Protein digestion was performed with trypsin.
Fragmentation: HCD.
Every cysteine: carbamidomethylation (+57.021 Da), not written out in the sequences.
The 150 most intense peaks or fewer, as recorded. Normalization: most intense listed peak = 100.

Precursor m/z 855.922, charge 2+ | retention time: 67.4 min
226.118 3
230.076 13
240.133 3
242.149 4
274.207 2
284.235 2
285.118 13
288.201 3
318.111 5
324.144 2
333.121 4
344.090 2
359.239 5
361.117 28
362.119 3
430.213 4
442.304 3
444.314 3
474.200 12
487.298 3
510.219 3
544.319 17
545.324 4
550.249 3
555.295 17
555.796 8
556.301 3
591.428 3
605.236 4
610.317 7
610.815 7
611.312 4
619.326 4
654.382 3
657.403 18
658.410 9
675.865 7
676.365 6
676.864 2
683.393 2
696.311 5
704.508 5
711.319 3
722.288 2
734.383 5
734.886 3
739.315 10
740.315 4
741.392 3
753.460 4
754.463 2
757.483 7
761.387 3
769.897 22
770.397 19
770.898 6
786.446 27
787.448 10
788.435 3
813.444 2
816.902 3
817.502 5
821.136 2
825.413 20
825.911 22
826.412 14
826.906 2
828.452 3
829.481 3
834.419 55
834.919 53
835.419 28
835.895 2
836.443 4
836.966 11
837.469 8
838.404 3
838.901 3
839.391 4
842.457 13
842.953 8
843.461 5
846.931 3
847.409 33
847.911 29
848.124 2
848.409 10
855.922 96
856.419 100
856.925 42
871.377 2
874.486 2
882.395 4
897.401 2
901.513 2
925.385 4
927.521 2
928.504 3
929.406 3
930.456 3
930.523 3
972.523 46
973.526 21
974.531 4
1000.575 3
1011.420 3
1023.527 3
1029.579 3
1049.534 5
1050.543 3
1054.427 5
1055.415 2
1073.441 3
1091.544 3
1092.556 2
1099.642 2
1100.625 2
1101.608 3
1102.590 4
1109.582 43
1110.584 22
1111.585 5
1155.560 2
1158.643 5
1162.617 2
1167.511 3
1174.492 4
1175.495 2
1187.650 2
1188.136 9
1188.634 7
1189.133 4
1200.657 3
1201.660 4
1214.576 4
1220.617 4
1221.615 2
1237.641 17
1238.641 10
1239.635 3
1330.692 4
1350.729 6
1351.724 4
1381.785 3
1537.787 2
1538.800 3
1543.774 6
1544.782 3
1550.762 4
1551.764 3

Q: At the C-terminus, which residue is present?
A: It is arginine (R).

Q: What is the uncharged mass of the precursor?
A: 1709.829 Da, from (m/z − 1.00728) × 2.

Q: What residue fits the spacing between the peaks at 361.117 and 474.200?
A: The separation is 113.083, consistent with leucine or isoleucine (L/I) at residue mass 113.084.

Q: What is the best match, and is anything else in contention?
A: [Carbamyl]-EGMLQHWELGQALR
Conf.: 0.99

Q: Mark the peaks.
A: 856.419 parent²⁺ iso1 | 855.922 parent²⁺ | 972.523 y8 | 1109.582 y9 | 856.925 parent²⁺ iso2 | 847.409 parent-NH3²⁺ | 847.911 parent-NH3²⁺ iso1 | 361.117 b3 | 786.446 y7 | 769.897 y13²⁺ | 1110.584 y9 iso1 | 973.526 y8 iso1 | 770.397 y13²⁺ iso1 | 657.403 y6 | 555.295 y9²⁺ | 544.319 y5 | 1237.641 y10 | 230.076 b2 | 474.200 b4 | 1238.641 y10 iso1 | 739.315 b6 | 787.448 y7 iso1 | 848.409 parent-NH3²⁺ iso2 | 658.410 y6 iso1 | 555.796 y9²⁺ iso1 | 675.865 y11²⁺ | 610.815 y10-NH3²⁺ | 610.317 y10-H2O²⁺ | 1350.729 y11 | 770.898 y13²⁺ iso2 | 676.365 y11²⁺ iso1 | 359.239 y3 | 1111.585 y9 iso2 | 545.324 y5 iso1 | 611.312 y10-NH3²⁺ iso1 | 1220.617 y10-NH3 | 1351.724 y11 iso1 | 974.531 y8 iso2 | 333.121 a3 | 740.315 b6 iso1 | 619.326 y10²⁺ | 430.213 GMLQ internal | 242.149 LQ internal | 1239.635 y10 iso2 | 362.119 b3 iso1 | 741.392 y12²⁺ | 711.319 a6 | 556.301 y9²⁺ iso2 | 288.201 y2 | 1538.800 y13 | 761.387 y13-NH3²⁺ | 487.298 y4 | 722.288 b6-NH3 | 324.144 HW internal | 676.864 y11²⁺ iso2 | 1221.615 y10-NH3 iso1

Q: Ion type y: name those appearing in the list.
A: y2, y3, y4, y5, y6, y7, y8, y9, y10, y11, y12 and y13.

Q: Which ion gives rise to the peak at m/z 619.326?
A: That peak, m/z 619.326, is y10²⁺: the last 10 residues (QHWELGQALR), charge 2+.

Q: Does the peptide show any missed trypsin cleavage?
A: None.

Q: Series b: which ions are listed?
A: b2, b3, b4 and b6.